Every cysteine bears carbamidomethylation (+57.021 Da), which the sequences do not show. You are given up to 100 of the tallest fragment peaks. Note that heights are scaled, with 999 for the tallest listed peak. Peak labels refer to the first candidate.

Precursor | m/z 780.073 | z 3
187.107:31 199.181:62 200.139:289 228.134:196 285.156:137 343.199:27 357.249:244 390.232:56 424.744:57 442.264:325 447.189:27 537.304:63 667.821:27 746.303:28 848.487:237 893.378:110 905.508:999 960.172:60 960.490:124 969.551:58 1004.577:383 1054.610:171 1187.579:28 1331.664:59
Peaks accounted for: y9 at 905.508 | y10 at 1004.577 | b4 at 442.264 | y8 at 848.487 | y5 at 537.304 | y8++ at 424.744 | y4 at 390.232 | a2 at 187.107 | b11 at 1187.579 | int(PGYE) at 447.189 | b3 at 343.199 | b12++ at 667.821
ID: DVKVPGYEQGNFVGPTLFSGVK
P(correct): 90%
Could also be: none close
Mods: none
Formula: C108H164N26O32
Calculated monoisotopic mass: 2337.2005 Da
Matched intensity: 59%
Backbone bonds with an ion: 8 of 21
Taxon: Pseudomonas putida
Order not fixed by the main ion series: D1-K3, P5-N11, P15-L17, S19-K22

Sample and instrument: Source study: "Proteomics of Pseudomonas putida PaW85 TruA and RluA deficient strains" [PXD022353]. Species of origin: Pseudomonas putida KT2440. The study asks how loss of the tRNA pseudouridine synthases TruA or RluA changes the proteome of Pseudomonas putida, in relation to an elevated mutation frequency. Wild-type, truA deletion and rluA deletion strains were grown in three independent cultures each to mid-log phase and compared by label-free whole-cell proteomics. Conditions of this sample: strain: PaW85 (KT2440 isogenic); material: whole cells; genotype: rluA deletion; medium: M9 glucose + casamino acids; time: mid-log phase. Protease: trypsin. The experiment used LTQ Orbitrap XL as its mass spectrometer.